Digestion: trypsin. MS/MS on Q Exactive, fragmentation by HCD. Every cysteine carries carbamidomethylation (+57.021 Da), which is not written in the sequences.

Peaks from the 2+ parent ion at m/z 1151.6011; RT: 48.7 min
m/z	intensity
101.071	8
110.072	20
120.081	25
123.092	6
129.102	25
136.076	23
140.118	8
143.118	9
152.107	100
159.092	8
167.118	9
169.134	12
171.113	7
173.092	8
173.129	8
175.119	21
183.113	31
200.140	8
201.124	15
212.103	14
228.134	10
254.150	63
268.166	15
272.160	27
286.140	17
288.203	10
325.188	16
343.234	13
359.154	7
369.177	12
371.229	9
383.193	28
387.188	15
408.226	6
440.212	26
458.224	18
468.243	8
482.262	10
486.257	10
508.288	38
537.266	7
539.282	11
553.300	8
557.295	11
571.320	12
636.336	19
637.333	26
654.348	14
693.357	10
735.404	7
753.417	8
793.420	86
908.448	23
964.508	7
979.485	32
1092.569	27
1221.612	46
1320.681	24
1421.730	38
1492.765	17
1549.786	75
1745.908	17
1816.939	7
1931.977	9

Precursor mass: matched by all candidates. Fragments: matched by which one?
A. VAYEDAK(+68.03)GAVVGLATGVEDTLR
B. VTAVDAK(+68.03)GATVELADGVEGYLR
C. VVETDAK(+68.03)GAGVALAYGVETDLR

Option B, VTAVDAK(+68.03)GATVELADGVEGYLR.

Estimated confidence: 0.99
Peak labels: {"793.420": "y(7)", "1549.786": "y(15)", "254.150": "b(3)-H2O", "1221.612": "y(11)", "508.288": "y(4)", "1421.730": "y(13)", "979.485": "y(9)", "183.113": "b(2)-H2O", "383.193": "internal DAK(+68.03)", "1092.569": "y(10)", "272.160": "b(3)", "637.333": "y(5)", "440.212": "internal DAK(+68.03)G", "1320.681": "y(12)", "136.076": "imm. Y", "908.448": "y(8)", "175.119": "y(1)", "1492.765": "y(14)", "286.140": "internal AVD", "1745.908": "y(16)", "325.188": "internal AK(+68.03)G", "268.166": "internal AK(+68.03)", "201.124": "b(2)", "387.188": "internal TAVD", "343.234": "a(4)", "539.282": "b(6)-H2O", "557.295": "b(6)", "486.257": "b(5)", "288.203": "y(2)", "482.262": "internal VDAK(+68.03)", "1931.977": "y(18)", "143.118": "internal AV-CO", "371.229": "b(4)", "173.092": "internal TA", "173.129": "a(2)", "753.417": "b(7)", "468.243": "b(5)-H2O", "1816.939": "y(17)", "964.508": "b(10)-H2O", "735.404": "b(7)-H2O", "171.113": "internal AV"}